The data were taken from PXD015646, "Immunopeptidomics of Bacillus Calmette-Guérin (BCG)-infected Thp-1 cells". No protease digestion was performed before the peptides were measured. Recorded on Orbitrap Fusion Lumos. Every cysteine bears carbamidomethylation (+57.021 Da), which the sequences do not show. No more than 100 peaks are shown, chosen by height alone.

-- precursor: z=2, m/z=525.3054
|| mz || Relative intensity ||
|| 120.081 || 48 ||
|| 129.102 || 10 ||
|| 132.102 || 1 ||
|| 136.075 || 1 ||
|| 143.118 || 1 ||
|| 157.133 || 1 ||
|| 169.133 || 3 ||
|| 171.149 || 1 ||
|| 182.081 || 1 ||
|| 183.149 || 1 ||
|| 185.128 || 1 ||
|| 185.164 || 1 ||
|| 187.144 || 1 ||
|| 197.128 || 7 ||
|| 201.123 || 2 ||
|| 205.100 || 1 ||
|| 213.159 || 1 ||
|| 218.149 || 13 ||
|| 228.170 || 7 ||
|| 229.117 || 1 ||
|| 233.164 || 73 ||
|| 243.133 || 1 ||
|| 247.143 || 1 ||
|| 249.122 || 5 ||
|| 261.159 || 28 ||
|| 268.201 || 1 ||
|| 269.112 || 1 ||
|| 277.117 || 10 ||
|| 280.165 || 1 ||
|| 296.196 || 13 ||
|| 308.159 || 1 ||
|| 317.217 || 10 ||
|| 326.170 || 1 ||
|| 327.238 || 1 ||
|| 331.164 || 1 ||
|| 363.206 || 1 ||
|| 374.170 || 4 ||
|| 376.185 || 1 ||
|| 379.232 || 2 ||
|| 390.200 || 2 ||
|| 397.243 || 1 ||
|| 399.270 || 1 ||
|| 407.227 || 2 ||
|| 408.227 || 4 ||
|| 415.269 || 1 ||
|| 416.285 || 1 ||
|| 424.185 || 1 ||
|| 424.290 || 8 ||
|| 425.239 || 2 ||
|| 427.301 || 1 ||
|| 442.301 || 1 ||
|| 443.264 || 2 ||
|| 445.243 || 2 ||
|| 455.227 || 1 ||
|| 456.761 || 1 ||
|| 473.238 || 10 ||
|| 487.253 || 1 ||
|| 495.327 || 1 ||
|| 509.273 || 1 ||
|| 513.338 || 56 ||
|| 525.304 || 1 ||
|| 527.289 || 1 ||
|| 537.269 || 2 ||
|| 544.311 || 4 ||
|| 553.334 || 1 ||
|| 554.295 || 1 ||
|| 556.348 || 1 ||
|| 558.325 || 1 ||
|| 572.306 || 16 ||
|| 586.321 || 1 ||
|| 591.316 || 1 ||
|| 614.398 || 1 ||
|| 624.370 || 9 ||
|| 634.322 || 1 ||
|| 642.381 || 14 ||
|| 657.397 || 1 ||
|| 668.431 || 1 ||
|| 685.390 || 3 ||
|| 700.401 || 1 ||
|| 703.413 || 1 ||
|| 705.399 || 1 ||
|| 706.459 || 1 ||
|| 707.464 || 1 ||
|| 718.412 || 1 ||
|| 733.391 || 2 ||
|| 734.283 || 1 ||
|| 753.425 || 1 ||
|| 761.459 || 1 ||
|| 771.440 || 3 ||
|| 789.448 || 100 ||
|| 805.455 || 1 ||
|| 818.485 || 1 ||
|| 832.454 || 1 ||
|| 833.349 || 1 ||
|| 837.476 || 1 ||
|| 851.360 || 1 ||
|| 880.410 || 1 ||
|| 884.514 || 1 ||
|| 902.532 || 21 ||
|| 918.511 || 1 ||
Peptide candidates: {"FLFEPVVKA": "99%"}
Formula: C53H80N10O12
Protein match: Serine/threonine-protein phosphatase 4 regulatory subunit 3A (PPP4R3A, Q6IN85)
Position in protein: 578-586
Stretches of unproven order: K8-A9
Peak labels: 218.149 is y2+; 317.217 is y3+; 416.285 is y4+; 513.338 is y5+; 642.381 is y6+; 789.448 is y7+; 902.532 is y8+; 261.159 is b2+; 408.227 is b3+; 537.269 is b4+; 634.322 is b5+; 733.391 is b6+; 832.454 is b7+; 201.123 is y2-NH3+; 624.370 is y6-H2O+; 771.440 is y7-H2O+; 884.514 is y8-H2O+; 233.164 is a2+; 509.273 is a4+; 705.399 is a6+; 525.304 is prec++; 169.133 is PV-CO internal; 197.128 is PV internal; 228.170 is VK internal; 249.122 is FE-CO internal; 277.117 is FE internal; 296.196 is PVV internal; 308.159 is EPV-H2O internal; 326.170 is EPV internal; 327.238 is VVK internal; 374.170 is FEP internal; 390.200 is LFE internal; 424.290 is PVVK internal; 425.239 is EPVV internal; 473.238 is FEPV internal; 487.253 is LFEP internal; 120.081 is immonium F